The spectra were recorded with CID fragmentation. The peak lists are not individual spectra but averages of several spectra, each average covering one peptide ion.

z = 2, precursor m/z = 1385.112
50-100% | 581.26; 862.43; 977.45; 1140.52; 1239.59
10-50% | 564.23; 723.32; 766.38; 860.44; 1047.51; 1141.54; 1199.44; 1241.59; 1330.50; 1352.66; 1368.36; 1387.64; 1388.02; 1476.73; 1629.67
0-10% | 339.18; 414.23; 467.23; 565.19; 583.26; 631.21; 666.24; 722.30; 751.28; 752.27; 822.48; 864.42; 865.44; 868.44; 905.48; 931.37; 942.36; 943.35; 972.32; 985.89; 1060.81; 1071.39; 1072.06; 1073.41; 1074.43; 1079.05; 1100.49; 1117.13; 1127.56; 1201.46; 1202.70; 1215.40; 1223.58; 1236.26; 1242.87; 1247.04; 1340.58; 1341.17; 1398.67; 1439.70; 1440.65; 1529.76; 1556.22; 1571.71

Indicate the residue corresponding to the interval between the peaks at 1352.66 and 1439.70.
The spacing comes out at 87.04. That corresponds to serine (S), residue mass 87.03.

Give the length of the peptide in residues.
It contains 22 residues.

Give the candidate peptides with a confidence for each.
DYVQC(+57.02)FEEQMSLVYDPAINEYR
Posterior probability: 0.99

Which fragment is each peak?
y4 (581.26) | y7 (862.43) | y8 (977.45) | y9 (1140.52) | y10 (1239.59) | y11 (1352.66) | y12 (1439.70) | b5 (666.24) | b7 (942.36) | b8 (1071.39) | b9 (1199.44) | b10 (1330.50) | b13 (1629.67) | y4-NH3 (564.23) | int QC(+57.02)FE (565.19) | y9 isotope (1141.54)

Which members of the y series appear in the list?
y4, y7, y8, y9, y10, y11 and y12.

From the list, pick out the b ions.
b5, b7, b8, b9, b10 and b13.

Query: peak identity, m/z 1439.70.
The ion at m/z 1439.70 is y12, corresponding to the last 12 residues (SLVYDPAINEYR), charge 1+.